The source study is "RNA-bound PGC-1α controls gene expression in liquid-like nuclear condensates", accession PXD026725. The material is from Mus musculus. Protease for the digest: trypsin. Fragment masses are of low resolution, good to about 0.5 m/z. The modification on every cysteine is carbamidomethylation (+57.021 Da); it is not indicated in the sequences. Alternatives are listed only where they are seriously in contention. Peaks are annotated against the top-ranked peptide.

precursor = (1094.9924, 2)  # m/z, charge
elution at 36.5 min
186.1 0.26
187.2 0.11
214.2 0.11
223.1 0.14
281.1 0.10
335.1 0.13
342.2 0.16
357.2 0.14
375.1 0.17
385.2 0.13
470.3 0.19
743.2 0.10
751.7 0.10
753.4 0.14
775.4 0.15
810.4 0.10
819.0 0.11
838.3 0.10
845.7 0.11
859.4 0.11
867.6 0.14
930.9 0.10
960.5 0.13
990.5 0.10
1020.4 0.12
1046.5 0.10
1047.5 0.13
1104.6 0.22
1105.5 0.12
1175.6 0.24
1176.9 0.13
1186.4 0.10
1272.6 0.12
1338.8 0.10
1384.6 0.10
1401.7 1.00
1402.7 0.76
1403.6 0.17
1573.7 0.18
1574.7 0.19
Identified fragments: [(385.2, "y3 +PLR"), (859.4, "y7"), (960.5, "y8 +T"), (1047.5, "y9 +S"), (1104.6, "y10 +G"), (1175.6, "y11 +A"), (1401.7, "y13 +PE"), (1573.7, "y15 +GD"), (375.1, "b4"), (1384.6, "y13-NH3"), (357.2, "b4-H2O"), (470.3, "b5-H2O"), (1105.5, "y10+i"), (1402.7, "y13+i"), (1574.7, "y15+i")]
Best hit: SGETLQGDPEAGSTEQGCPLR (90%)
Mods: only the fixed ones
Formula: C87H141N27O37S
Monoisotopic mass: 2187.9702 Da
Mass error: +0.0 ppm
Intensity explained: 55%
Organism: Mus musculus
Observed mass: 2187.970 Da
Stretches of unproven order: S1-T4, L5-Q6, G7-D8, P9-E10, E15-C18, P19-R21